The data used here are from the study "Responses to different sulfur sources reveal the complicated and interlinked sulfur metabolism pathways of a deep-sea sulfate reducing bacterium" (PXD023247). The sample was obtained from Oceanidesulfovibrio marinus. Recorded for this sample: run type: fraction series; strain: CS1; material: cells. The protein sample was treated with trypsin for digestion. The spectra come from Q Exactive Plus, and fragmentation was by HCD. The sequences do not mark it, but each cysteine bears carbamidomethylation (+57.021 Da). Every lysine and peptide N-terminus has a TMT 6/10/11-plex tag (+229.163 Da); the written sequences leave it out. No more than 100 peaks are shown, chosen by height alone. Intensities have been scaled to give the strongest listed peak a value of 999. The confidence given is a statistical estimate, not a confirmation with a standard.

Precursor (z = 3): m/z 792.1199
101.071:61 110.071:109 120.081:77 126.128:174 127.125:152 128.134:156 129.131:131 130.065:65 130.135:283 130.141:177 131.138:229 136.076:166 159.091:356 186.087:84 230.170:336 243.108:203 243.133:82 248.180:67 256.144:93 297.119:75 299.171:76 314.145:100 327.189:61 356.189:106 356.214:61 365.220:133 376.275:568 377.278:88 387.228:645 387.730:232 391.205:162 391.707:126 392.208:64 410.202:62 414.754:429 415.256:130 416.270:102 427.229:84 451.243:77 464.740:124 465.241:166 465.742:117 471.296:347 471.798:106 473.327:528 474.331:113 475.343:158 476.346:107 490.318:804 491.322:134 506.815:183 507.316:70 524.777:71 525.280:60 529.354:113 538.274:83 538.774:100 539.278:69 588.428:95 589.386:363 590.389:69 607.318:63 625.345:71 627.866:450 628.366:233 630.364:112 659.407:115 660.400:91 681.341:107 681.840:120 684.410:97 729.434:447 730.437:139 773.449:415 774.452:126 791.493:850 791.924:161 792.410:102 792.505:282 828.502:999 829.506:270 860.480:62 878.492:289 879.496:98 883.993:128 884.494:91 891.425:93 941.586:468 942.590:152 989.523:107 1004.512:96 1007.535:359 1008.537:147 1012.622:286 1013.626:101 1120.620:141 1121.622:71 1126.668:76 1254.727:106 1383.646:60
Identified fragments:
* 101.071 = imm. Q
* 126.128 = tag reporter
* 127.125 = tag reporter
* 128.134 = tag reporter
* 129.131 = tag reporter
* 130.135 = tag reporter
* 130.141 = tag reporter
* 131.138 = tag reporter
* 159.091 = imm. W
* 230.170 = cleaved tag
* 299.171 = int IAN
* 314.145 = int ANQ
* 356.189 = int NQI
* 376.275 = y1
* 377.278 = y1 13C
* 427.229 = int IANQ
* 490.318 = y2
* 491.322 = y2 13C
* 589.386 = y3
* 590.389 = y3 13C
* 630.364 = b4
* 729.434 = b5
* 730.437 = b5 13C
* 773.449 = y4-H2O
* 774.452 = y4-H2O 13C
* 828.502 = b6
* 829.506 = b6 13C
* 860.480 = y5-H2O
* 878.492 = y5
* 879.496 = y5 13C
* 941.586 = b7
* 942.590 = b7 13C
* 989.523 = y6-H2O
* 1007.535 = y6
* 1008.537 = y6 13C
* 1012.622 = b8
* 1013.626 = b8 13C
* 1120.620 = y7
* 1121.622 = y7 13C
* 1126.668 = b9
* 1254.727 = b10
Putative peptide: GIETVVIANQIESW(+15.99)VNK
Estimated confidence: high
Mods: oxidation on W14
Formula: C101[13C]8H178N24[15N]2O32
Theoretical neutral mass: 2373.3310 Da
Precursor mass error: +2.9 ppm
Explained intensity: 51%
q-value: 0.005
From protein: Periplasmic [NiFe] hydrogenase large subunit (DQK91_07035, A0A6P1ZIP9)
Neutral mass: 2373.338 Da
Order taken from the database: G1-T4, S13-W14